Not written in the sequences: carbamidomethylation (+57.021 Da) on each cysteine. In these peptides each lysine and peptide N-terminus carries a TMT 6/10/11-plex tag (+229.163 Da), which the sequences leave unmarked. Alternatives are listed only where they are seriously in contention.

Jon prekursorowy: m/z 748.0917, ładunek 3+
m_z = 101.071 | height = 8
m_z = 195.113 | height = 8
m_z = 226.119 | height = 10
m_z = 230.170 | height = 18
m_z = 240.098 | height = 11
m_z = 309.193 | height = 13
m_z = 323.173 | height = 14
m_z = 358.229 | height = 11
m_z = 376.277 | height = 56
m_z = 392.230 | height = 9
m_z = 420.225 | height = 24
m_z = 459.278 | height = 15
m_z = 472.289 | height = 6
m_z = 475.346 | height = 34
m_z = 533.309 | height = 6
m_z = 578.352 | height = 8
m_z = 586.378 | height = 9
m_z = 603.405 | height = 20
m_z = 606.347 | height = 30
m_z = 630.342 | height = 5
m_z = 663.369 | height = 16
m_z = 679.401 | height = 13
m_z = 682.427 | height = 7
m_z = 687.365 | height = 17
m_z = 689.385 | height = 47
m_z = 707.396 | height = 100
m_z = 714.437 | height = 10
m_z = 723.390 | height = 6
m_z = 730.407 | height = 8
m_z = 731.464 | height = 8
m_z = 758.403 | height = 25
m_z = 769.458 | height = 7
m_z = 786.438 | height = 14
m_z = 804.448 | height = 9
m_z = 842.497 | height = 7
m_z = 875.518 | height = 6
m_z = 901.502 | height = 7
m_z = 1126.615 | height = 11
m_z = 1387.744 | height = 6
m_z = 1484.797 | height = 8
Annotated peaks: nothing assigned
Candidates, best first: not identified

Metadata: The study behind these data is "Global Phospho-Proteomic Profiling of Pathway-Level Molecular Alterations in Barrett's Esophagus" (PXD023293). Source organism: Homo sapiens. Sample conditions: material: esophageal biopsy; multiplexed: Barrett's esophagus, paired adjacent normal and non-Barrett's control biopsies. For digestion, trypsin was used. The measurements were made on Q Exactive HF-X. Where isotope peaks gave a fragment's charge, it was converted to its singly charged m/z.